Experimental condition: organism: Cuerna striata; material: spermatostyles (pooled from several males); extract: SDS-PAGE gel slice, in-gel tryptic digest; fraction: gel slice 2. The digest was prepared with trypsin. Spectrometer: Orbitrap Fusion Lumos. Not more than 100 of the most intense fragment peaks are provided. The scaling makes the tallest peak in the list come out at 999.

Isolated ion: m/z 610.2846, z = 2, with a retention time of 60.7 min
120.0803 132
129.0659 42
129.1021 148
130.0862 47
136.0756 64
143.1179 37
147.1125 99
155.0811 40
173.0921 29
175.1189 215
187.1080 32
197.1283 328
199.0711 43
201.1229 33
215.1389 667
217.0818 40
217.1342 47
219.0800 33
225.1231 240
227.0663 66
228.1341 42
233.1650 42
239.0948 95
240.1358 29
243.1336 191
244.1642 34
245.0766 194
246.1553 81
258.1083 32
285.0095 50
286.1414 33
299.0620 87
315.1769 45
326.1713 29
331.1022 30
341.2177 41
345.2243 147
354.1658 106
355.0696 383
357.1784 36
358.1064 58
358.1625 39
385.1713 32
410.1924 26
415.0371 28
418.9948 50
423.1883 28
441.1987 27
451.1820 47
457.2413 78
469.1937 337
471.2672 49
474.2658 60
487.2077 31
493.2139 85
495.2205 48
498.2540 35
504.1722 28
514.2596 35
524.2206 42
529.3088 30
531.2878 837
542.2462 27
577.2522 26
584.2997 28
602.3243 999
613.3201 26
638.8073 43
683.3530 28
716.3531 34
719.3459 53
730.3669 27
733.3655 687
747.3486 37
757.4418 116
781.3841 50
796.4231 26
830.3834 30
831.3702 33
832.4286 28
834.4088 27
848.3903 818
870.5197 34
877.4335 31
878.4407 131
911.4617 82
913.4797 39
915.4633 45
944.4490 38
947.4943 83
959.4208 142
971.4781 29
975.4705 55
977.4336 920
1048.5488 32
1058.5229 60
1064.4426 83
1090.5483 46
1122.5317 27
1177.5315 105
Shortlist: {"ELEDMAGEVAR": "99%"}
Modifications: none | Calculated monoisotopic mass: 1218.5551 Da | Intensity explained: 63% | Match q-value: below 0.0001 | Precursor neutral mass: 1218.555 Da | Residues the ladder does not order: E1-L2
Fragment assignments: 129.0659 [internal-AG], 175.1189 [y1], 215.1389 [a2], 217.0818 [internal-ED-28], 225.1231 [b2-18], 227.0663 [internal-ED-18], 243.1336 [b2], 245.0766 [internal-ED], 246.1553 [y2], 258.1083 [internal-AGE], 286.1414 [internal-GEV], 345.2243 [y3], 354.1658 [b3-18], 357.1784 [internal-AGEV], 358.1625 [internal-LED], 457.2413 [y4-17], 469.1937 [b4-18], 474.2658 [y4], 487.2077 [b4], 514.2596 [y5-17], 531.2878 [y5], 602.3243 [y6], 733.3655 [y7], 830.3834 [y8-18], 831.3702 [y8-17], 848.3903 [y8], 959.4208 [y9-18], 977.4336 [y9]